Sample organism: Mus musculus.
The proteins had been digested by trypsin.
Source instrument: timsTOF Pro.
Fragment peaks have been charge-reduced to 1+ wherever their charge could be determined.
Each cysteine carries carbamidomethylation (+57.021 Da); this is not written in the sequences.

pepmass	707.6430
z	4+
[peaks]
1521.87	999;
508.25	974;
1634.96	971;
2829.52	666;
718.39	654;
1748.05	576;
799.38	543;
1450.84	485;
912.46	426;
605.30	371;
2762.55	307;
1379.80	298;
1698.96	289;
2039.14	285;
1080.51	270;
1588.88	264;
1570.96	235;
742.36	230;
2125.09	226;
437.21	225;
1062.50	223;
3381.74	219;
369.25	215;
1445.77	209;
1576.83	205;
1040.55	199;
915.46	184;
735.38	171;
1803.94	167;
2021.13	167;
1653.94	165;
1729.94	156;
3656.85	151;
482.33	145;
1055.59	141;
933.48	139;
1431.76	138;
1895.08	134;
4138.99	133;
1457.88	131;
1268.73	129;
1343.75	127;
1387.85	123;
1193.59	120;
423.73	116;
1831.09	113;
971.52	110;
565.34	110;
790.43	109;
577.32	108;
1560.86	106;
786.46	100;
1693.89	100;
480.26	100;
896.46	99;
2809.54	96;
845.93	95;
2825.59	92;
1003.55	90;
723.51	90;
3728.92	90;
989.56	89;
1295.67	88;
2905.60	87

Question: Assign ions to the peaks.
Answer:
y14	1521.87
b5	508.25
y15	1634.96
b7	718.39
y16	1748.05
y7	799.38
y13	1450.84
y8	912.46
b6	605.30
y12	1379.80
y19	2039.14
b11	1080.51
y15-64	1570.96
y6	742.36
b4	437.21
b11-18	1062.50
int(ILAA)	369.25
y9	1040.55
b10-18	915.46
y7-64	735.38
y19-18	2021.13
y20^2	1055.59
b10	933.48
y17	1895.08
y14-64	1457.88
b12	1193.59
b9^2	423.73
y17-64	1831.09
y10^2	577.32
a5	480.26

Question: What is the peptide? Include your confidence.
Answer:
1. AHVEAPIAGSM[Oxidation]ILAAILLKLGSYGM[Oxidation]IR [98%]

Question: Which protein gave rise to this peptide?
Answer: NADH-ubiquinone oxidoreductase chain 4 (Mtnd4, P03911), residues 219 to 245 (shared; other genes: 2).

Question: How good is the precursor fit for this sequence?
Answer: m/z (calc) = 707.6448; error = -2.5 ppm.

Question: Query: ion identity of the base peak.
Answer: The annotation at m/z 1521.87 is y14, which stands for the last 14 residues (AAILLKLGSYGMIR), charge 1+.